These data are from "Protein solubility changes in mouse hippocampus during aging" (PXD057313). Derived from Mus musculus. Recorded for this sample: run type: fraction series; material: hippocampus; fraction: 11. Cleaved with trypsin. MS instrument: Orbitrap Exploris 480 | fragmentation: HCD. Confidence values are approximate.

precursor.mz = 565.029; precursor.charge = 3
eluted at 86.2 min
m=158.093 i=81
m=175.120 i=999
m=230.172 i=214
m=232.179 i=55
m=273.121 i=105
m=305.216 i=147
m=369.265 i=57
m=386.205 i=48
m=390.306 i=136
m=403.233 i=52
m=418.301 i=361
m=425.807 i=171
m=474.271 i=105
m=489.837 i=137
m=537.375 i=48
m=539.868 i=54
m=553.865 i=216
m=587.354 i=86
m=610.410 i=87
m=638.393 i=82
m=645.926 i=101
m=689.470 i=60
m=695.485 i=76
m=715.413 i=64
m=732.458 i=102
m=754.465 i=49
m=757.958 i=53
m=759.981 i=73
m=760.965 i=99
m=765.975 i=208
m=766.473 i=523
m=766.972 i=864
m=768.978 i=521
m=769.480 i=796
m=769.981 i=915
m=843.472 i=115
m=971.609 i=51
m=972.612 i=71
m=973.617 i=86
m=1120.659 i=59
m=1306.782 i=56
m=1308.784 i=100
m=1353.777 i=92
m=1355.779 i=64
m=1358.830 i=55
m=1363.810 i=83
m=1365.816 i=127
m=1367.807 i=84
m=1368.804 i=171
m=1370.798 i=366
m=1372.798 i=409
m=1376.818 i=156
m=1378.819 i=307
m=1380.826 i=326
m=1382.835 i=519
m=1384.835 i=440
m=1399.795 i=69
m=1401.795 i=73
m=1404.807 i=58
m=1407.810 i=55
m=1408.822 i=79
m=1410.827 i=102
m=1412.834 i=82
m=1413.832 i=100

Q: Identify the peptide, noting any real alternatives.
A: (+304.21)-IK(+304.21)QQIALDR (99%)

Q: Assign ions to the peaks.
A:
y1: 175.120
y3: 403.233
y4: 474.271
y5: 587.354
y6: 715.413
y7: 843.472
y8++: 638.393
b1: 418.301
b2++: 425.807
b3++: 489.837
b4++: 553.865
b5++: 610.410
b6++: 645.926
b8++: 759.981
y1-NH3: 158.093
y2-NH3: 273.121
y3-NH3: 386.205
a1: 390.306
tag ion: 305.216

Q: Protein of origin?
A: UBX domain-containing protein 4 (Ubxn4, Q8VCH8), residues 267 to 275.

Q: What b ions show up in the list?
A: b1, b2, b3, b4, b5, b6 and b8.

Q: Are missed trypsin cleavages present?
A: 1 (after K2).